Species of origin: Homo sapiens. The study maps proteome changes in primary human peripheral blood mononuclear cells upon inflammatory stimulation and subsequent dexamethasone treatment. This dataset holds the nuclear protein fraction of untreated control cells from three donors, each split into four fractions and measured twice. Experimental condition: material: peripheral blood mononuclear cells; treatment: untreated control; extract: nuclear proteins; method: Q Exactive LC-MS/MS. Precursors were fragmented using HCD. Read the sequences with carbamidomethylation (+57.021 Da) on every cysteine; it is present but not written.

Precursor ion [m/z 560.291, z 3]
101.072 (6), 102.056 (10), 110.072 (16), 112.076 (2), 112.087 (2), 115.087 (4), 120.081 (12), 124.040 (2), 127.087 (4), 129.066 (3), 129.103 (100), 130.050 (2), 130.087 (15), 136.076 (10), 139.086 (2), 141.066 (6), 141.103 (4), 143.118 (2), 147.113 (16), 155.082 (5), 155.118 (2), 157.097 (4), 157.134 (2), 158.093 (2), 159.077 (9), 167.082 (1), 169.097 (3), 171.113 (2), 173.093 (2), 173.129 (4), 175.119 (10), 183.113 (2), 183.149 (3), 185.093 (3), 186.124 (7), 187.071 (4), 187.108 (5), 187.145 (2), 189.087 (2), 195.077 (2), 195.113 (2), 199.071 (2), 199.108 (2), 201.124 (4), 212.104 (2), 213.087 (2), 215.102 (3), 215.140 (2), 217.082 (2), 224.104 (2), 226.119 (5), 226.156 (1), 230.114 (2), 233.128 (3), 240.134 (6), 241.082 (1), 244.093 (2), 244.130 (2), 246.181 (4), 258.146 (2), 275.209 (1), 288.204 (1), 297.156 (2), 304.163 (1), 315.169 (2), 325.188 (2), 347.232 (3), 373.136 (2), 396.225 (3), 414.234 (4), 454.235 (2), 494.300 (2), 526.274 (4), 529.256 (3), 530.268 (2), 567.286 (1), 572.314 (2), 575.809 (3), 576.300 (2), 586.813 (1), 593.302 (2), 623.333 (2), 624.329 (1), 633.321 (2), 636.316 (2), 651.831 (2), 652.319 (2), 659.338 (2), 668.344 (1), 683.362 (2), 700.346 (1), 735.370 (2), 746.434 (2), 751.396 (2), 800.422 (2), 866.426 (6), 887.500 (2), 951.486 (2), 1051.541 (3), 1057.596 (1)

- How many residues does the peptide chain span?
  It contains 15 residues.

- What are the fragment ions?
  147.113: y1, 246.181: y2, 347.232: y3, 494.300: y4, 623.333: y5, 751.396: y6, 866.426: y7, 1051.541: y9, 526.274: y9^2, 575.809: y10^2, 633.321: y11^2, 187.071: b2, 315.169: b3, 414.234: b4, 529.256: b5, 129.103: y1-H2O, 130.087: y1-NH3, 297.156: b3-H2O, 396.225: b4-H2O, 199.108: b4-NH3^2, 159.077: a2, 373.136: int(DQE), 101.072: immonium Q, 102.056: immonium E, 120.081: immonium F

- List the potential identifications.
  GEKVDVGKDQEFTVK, probability 99%

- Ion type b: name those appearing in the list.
  b2, b3, b4 and b5.

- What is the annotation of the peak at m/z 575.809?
  The ion observed at m/z 575.809 is y10^2. It represents the last 10 residues (VGKDQEFTVK), charge 2+.